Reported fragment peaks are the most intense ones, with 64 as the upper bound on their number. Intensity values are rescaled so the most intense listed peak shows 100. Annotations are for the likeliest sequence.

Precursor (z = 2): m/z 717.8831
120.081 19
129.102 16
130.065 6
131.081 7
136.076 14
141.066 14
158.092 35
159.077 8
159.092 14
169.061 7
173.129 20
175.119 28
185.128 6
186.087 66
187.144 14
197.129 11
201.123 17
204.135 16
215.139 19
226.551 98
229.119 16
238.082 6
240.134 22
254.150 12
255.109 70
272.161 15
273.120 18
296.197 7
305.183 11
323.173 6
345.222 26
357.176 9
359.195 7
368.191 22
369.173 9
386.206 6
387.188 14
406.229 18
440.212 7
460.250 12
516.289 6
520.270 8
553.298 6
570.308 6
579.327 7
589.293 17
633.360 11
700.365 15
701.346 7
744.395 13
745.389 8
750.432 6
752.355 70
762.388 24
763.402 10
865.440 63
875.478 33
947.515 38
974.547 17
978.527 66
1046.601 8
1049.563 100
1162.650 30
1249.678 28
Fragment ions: 131.081 int. AS-CO, 136.076 immonium Y, 141.066 int. AS-H2O, 158.092 a2, 159.077 int. AS, 169.061 b2-NH3, 173.129 int. SI-CO, 175.119 y1, 185.128 int. IA, 186.087 b2, 201.123 int. SI, 254.150 int. ASI-H2O, 255.109 b3-H2O, 272.161 int. ASI, 273.120 b3, 345.222 y3, 368.191 b4-H2O, 369.173 b4-NH3, 386.206 b4, 440.212 b5-NH3, 460.250 y4, 553.298 b6-NH3, 589.293 y5, 752.355 y6, 865.440 y7, 978.527 y8, 1049.563 y9, 1162.650 y10, 1249.678 y11
Peptide: NASIALLYEDAVR [0.99]
Modifications: none
Elemental formula: C63H103N17O21
Theoretical neutral mass: 1433.7514 Da
Matched intensity: 59%
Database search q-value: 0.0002
Source protein: Phosphoenolpyruvate carboxykinase (ATP) (FOMPIDRAFT_1117902, S8EDA9)
Position in protein: 51-63
Observed mass: 1433.752 Da
Residues whose order the peaks leave open: N1-A2, A11-V12
Likely also present: LTVTASSTTSGTAVIENLTTGK/3 at m/z 718.05, with 204.135 y2, 215.139 b2, 305.183 y3, 406.229 y4, 633.360 y6, 875.478 y8, 974.547 y9

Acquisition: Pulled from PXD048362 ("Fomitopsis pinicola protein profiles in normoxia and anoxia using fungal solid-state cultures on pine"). Source species: Fomitopsis pinicola. Enzyme used for proteolysis: trypsin. Mass spectrometer: Orbitrap Exploris 480.